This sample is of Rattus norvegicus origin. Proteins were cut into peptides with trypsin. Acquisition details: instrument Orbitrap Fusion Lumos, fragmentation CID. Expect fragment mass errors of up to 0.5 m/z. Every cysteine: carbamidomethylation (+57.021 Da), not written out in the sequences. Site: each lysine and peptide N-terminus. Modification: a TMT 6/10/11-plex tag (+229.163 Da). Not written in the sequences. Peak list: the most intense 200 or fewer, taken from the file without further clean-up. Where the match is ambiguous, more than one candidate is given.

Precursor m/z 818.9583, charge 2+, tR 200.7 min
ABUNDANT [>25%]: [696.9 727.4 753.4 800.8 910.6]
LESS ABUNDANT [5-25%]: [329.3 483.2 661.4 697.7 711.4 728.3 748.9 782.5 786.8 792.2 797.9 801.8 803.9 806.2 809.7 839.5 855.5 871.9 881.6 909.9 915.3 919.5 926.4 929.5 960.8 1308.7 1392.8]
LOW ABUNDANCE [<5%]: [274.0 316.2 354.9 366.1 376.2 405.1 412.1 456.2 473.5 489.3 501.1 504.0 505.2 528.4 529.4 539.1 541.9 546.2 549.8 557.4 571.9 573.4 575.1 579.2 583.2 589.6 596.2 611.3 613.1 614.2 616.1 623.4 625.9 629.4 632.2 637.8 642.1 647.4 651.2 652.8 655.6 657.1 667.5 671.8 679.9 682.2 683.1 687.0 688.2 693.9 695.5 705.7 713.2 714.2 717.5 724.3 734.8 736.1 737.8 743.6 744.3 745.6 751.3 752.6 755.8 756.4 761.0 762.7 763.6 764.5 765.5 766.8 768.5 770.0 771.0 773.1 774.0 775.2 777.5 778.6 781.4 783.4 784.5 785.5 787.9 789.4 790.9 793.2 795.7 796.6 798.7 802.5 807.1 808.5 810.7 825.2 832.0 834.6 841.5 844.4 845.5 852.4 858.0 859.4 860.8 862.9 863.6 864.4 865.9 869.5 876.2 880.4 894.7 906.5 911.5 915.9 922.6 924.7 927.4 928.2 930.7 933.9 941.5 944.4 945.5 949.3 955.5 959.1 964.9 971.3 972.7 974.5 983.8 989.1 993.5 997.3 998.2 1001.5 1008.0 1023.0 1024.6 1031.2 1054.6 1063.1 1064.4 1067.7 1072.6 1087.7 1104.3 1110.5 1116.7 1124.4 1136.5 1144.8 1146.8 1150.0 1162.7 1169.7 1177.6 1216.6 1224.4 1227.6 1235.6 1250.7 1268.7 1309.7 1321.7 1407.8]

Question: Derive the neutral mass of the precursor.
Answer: 1635.902 Da, obtained as 2 × (m/z − 1.00728).

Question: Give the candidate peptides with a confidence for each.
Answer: VPEGVAGAPNEAALL
Chance of being right: 99%

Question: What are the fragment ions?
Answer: 316.2: y3, 329.3: b1, 711.4: b5, 727.4: y7, 728.3: y7 iso1, 782.5: b6, 783.4: b6 iso1, 809.7: prec-H2O^2+, 839.5: b7, 855.5: y9, 910.6: b8, 911.5: b8 iso1, 926.4: y10, 927.4: y10 iso1, 1308.7: y14, 1309.7: y14 iso1, 1321.7: b12, 1392.8: b13

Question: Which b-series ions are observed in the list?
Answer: b1, b5, b6, b7, b8, b12 and b13.

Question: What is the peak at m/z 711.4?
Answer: The peak at m/z 711.4 is b5: the first 5 residues (VPEGV), charge 1+.